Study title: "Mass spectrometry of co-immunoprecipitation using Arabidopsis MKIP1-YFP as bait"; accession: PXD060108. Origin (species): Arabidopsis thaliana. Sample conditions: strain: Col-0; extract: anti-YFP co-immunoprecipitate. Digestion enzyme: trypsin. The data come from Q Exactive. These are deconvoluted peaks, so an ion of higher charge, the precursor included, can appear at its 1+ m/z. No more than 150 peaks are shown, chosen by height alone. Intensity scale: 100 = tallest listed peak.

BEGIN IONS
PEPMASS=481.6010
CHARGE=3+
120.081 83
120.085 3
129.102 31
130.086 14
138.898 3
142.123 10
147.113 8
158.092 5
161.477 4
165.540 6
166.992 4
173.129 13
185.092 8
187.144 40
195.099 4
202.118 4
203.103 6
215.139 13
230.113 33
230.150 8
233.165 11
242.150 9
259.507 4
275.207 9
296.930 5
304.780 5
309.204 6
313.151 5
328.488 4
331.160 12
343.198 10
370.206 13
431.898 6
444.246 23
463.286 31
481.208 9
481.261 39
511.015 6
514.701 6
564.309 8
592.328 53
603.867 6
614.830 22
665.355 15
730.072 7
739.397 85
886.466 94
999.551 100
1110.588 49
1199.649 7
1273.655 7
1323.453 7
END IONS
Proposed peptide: ITTQLFFESTKK
Posterior probability: 0.99
Chemical formula: C67H107N15O20 | Theoretical neutral mass: 1441.7817 Da | Precursor error: -0.4 ppm | Intensity explained: 81% | Backbone bonds with an ion: 10 of 11 | From protein: Protein TIC 214 (TIC214, P56785) | Precursor neutral mass: 1441.781 Da | Residues whose order the peaks leave open: S9-T10
Fragment matches: 120.081 -> imm F, 129.102 -> y1-H2O, 130.086 -> y1-NH3, 147.113 -> y1, 185.092 -> internal-TT-H2O, 187.144 -> a2, 202.118 -> internal-TQ-CO, 203.103 -> internal-TT, 215.139 -> b2, 230.113 -> internal-TQ, 230.150 -> internal-TK, 242.150 -> internal-QL, 275.207 -> y2, 313.151 -> internal-TTQ-H2O, 331.160 -> internal-TTQ, 343.198 -> internal-TQL, 370.206 -> y6(2+), 444.246 -> b4, 463.286 -> y4, 564.309 -> y9(2+), 592.328 -> y5, 614.830 -> y10(2+), 665.355 -> y11(2+), 739.397 -> y6, 886.466 -> y7, 999.551 -> y8, 1110.588 -> y9-NH3